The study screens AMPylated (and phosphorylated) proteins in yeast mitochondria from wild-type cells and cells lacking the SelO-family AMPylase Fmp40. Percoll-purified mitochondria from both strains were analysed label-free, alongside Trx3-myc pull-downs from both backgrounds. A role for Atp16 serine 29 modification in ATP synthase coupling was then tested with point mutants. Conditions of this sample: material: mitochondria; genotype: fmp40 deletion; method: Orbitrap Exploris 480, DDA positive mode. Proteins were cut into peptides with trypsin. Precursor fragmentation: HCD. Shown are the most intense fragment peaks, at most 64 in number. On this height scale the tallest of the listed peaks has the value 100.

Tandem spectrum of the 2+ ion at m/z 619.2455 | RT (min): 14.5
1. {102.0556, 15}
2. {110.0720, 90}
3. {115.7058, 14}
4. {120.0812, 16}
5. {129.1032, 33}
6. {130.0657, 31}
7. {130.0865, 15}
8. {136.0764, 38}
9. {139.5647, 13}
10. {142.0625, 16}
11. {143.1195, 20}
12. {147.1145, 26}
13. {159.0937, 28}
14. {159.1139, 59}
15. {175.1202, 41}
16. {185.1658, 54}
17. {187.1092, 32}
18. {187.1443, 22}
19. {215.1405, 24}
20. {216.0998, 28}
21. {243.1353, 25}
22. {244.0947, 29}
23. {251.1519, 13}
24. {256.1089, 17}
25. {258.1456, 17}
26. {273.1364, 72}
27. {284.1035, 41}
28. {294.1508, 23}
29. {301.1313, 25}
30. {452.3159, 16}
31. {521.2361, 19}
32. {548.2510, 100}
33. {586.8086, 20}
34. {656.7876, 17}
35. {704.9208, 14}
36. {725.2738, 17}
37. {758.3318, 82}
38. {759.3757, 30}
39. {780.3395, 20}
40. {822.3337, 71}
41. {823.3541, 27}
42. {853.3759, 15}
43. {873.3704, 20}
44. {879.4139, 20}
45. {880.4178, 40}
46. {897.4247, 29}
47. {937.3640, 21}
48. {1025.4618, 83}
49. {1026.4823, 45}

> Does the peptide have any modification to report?
Yes. Modification list: oxidation on M9.

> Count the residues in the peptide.
The peptide has 10 residues.

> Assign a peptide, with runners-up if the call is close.
NWDPNSDDM[+15.9949]K (very strong)

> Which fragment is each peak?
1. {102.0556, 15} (unknown)
2. {110.0720, 90} (unknown)
3. {115.7058, 14} (unknown)
4. {120.0812, 16} (unknown)
5. {129.1032, 33} (y1-H2O)
6. {130.0657, 31} (unknown)
7. {130.0865, 15} (y1-NH3)
8. {136.0764, 38} (unknown)
9. {139.5647, 13} (unknown)
10. {142.0625, 16} (unknown)
11. {143.1195, 20} (unknown)
12. {147.1145, 26} (y1)
13. {159.0937, 28} (Imm-W)
14. {159.1139, 59} (unknown)
15. {175.1202, 41} (unknown)
16. {185.1658, 54} (unknown)
17. {187.1092, 32} (unknown)
18. {187.1443, 22} (unknown)
19. {215.1405, 24} (unknown)
20. {216.0998, 28} (unknown)
21. {243.1353, 25} (unknown)
22. {244.0947, 29} (unknown)
23. {251.1519, 13} (unknown)
24. {256.1089, 17} (unknown)
25. {258.1456, 17} (unknown)
26. {273.1364, 72} (a2)
27. {284.1035, 41} (b2-NH3)
28. {294.1508, 23} (y2)
29. {301.1313, 25} (b2)
30. {452.3159, 16} (unknown)
31. {521.2361, 19} (unknown)
32. {548.2510, 100} (unknown)
33. {586.8086, 20} (unknown)
34. {656.7876, 17} (unknown)
35. {704.9208, 14} (unknown)
36. {725.2738, 17} (y6)
37. {758.3318, 82} (y7-CH4SO)
38. {759.3757, 30} (unknown)
39. {780.3395, 20} (unknown)
40. {822.3337, 71} (y7)
41. {823.3541, 27} (unknown)
42. {853.3759, 15} (unknown)
43. {873.3704, 20} (y8-CH4SO)
44. {879.4139, 20} (unknown)
45. {880.4178, 40} (unknown)
46. {897.4247, 29} (unknown)
47. {937.3640, 21} (y8)
48. {1025.4618, 83} (unknown)
49. {1026.4823, 45} (unknown)

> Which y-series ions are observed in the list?
y1, y2, y6, y7 and y8.

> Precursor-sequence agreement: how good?
A theoretical m/z of 619.2431 puts the error at +3.8 ppm.